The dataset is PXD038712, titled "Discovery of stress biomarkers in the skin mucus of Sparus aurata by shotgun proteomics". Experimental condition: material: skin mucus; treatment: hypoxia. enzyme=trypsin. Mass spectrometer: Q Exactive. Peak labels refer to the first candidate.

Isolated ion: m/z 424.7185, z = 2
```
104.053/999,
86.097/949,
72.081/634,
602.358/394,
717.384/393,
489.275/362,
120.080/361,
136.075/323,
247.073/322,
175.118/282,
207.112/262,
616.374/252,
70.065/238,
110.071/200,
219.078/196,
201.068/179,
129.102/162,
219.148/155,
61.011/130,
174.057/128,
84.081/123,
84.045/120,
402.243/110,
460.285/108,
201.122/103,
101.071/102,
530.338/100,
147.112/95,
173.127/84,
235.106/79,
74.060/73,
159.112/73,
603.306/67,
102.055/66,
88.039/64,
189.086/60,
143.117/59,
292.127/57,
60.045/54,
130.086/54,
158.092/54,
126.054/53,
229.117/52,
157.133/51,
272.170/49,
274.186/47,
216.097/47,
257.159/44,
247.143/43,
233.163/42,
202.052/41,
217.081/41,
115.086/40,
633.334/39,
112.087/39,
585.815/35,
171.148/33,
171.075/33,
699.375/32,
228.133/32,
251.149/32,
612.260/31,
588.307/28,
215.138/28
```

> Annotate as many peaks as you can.
y1+ 175.118, y2+ 274.186, y3+ 402.243, y4+ 489.275, y5+ 602.358, y6+ 717.384, b2+ 247.073, y1-NH3+ 158.092, y2-NH3+ 257.159, y6-H2O+ 699.375, a2+ 219.078, int. LS-CO 173.127, int. LS 201.122, int. SQ 216.097, int. QV 228.133, int. DL 229.117, Imm-S 60.045, Imm-V 72.081, Imm-Q-NH3 84.045, Imm-L/I 86.097, Imm-D 88.039, Imm-Q 101.071, Imm-M 104.053, Imm-R-NH3 112.087

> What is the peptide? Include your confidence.
MDLSQVR (confidence 0.98)

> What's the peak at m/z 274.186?
m/z 274.186 represents y2+, namely the last 2 residues (VR), charge 1+.

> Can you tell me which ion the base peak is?
The ion Imm-M accounts for m/z 104.053: the immonium ion of methionine.

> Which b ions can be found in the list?
b2.

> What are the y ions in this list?
y1, y2, y3, y4, y5 and y6.